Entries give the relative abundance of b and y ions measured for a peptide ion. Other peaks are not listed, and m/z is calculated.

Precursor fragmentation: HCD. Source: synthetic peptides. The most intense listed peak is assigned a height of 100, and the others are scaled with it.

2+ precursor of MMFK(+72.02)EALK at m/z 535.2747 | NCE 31
147.1128 (24) "y1"
260.1969 (14) "y2"
263.0883 (26) "b2"
331.2340 (16) "y3"
404.2342 (8) "y6++"
410.1566 (4) "b3"
460.2766 (20) "y4"
469.7544 (8) "y7++"
660.3926 (29) "y5"
739.3154 (1) "b5"
807.4611 (100) "y6"
810.3525 (1) "b6"
923.4365 (1) "b7"
938.5016 (45) "y7"

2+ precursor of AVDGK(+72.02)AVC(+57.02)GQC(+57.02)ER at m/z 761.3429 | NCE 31
171.1128 (81) "b2"
175.1190 (100) "y1"
286.1397 (60) "b3"
304.1616 (29) "y2"
343.1612 (14) "b4"
490.2079 (2) "y8++"
543.2773 (63) "b5"
590.2659 (2) "y9++"
592.2508 (4) "y4"
614.3144 (76) "b6"
649.2722 (19) "y5"
713.3828 (22) "b7"
725.8243 (6) "y12++"
930.4349 (17) "b9"
979.4084 (2) "y8"
1351.5729 (32) "y11"

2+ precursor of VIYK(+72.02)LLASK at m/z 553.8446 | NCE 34
147.1128 (27) "y1"
213.1598 (31) "b2"
234.1448 (15) "y2"
305.1819 (28) "y3"
418.2660 (27) "y4"
447.7684 (13) "y7++"
504.3104 (3) "y8++"
531.3501 (42) "y5"
689.4232 (3) "b5"
731.4662 (30) "y6"
894.5295 (100) "y7"
1007.6136 (11) "y8"

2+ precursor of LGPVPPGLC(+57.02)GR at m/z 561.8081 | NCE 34
171.1128 (3) "b2"
175.1190 (22) "y1"
268.1656 (13) "b3"
330.1683 (10) "y6++"
367.2340 (3) "b4"
378.6947 (74) "y7++"
659.3293 (23) "y6"
756.3821 (100) "y7"
855.4506 (5) "y8"
952.5033 (2) "y9"
1009.5248 (2) "y10"

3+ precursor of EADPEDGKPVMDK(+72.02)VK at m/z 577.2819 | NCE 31
147.1128 (29) "y1"
201.0870 (19) "b2"
246.1812 (8) "y2"
444.7466 (30) "y7++"
446.2973 (12) "y3"
508.7941 (6) "y8++"
537.3048 (12) "y9++"
561.3243 (16) "y4"
594.8183 (33) "y10++"
659.3396 (27) "y11++"
692.3647 (33) "y5"
707.8660 (75) "y12++"
765.3795 (6) "y13++"
791.4332 (16) "y6"
800.8980 (3) "y14++"
888.4859 (100) "y7"
1016.5809 (12) "y8"
1073.6023 (3) "y9"
1188.6293 (9) "y10"

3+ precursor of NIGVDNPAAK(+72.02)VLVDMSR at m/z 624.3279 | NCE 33
175.1190 (11) "y1"
228.1343 (23) "b2"
262.1510 (7) "y2"
285.1557 (11) "b3"
384.2242 (4) "b4"
393.1915 (39) "y3"
499.2511 (4) "b5"
508.2184 (43) "y4"
510.2813 (2) "y8++"
526.7722 (3) "b10++"
607.2868 (65) "y5"
613.2940 (23) "b6"
629.8448 (10) "y11++"
710.3468 (2) "b7"
720.3709 (100) "y6"
781.3839 (4) "b8"
819.4393 (67) "y7"
822.4247 (1) "y15++"
852.4210 (10) "b9"
1019.5554 (30) "y8"
1052.5371 (9) "b10"
1090.5925 (45) "y9"
1151.6055 (3) "b11"
1161.6296 (7) "y10"
1258.6824 (15) "y11"
1372.7253 (1) "y12"
1487.7522 (1) "y13"